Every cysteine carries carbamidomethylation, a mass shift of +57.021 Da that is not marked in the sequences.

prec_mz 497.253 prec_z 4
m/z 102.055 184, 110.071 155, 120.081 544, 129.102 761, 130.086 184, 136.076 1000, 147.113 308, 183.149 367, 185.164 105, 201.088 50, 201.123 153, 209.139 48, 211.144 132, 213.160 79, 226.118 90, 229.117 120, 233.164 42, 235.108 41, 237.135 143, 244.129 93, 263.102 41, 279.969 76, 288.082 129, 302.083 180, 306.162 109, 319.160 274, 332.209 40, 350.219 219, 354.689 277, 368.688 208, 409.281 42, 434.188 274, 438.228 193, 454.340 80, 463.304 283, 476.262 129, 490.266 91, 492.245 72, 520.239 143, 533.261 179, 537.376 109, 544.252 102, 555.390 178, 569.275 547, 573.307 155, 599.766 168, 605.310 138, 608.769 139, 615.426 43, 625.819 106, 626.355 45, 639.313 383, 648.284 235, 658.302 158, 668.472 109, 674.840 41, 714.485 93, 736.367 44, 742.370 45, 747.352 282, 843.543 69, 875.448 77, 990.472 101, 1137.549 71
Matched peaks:
136.076 → Imm-Y
129.102 → y1-H2O
569.275 → y10^2+
120.081 → Imm-F
639.313 → b5
183.149 → PI-CO internal
147.113 → y1
747.352 → y7
319.160 → y3
434.188 → y4
648.284 → y6
368.688 → b6^2+
438.228 → y8^2+
130.086 → y1-NH3
102.055 → Imm-E
533.261 → y5
211.144 → PI internal
288.082 → N(deam)GD internal
625.819 → y11^2+
990.472 → y9
244.129 → y2-H2O
490.266 → FDKV internal
875.448 → y8
492.245 → KAEY internal
1137.549 → y10
201.088 → AE internal
736.367 → b6
263.102 → FD internal
235.108 → FD-CO internal
Suggested sequence: FKAEYPIFDKVDVN(deam)GDK (prob. 99%)
Intensity explained: 63%
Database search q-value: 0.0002

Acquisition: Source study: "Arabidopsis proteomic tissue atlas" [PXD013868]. Organism of origin: Arabidopsis thaliana. The sample: strain: Columbia-0; genotype: wild type. Enzyme used for proteolysis: trypsin. Spectra were acquired by HCD fragmentation; the instrument was Q Exactive HF.